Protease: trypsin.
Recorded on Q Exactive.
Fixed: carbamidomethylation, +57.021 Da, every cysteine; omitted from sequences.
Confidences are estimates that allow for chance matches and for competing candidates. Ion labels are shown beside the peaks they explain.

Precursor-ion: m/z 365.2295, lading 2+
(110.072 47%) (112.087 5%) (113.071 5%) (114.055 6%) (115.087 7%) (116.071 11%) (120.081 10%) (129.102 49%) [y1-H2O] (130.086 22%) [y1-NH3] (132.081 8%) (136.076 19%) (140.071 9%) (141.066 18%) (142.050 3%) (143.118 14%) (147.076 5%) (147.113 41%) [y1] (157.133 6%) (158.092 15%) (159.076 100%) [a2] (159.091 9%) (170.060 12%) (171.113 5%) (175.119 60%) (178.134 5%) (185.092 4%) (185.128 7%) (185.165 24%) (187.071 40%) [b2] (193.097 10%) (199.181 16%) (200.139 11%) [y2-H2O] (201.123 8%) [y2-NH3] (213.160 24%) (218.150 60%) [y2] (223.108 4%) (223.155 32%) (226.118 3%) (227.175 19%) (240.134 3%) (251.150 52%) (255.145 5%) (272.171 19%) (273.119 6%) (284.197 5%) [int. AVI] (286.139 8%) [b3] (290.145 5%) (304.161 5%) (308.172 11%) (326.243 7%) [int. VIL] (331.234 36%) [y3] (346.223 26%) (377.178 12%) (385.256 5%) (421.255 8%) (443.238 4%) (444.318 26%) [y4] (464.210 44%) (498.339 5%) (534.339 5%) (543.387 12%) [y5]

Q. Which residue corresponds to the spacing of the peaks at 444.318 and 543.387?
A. Taking the difference yields 99.069, in agreement with valine (V), residue mass 99.068.

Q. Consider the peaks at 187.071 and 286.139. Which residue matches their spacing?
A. A residue mass of 99.068, that of valine (V), matches the observed gap of 99.068.

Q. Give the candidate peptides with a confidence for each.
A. DAVILAK
P(correct): 98%

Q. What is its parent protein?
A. Myosin-binding protein C, fast-type (Mybpc2, Q5XKE0), residues 64 to 70.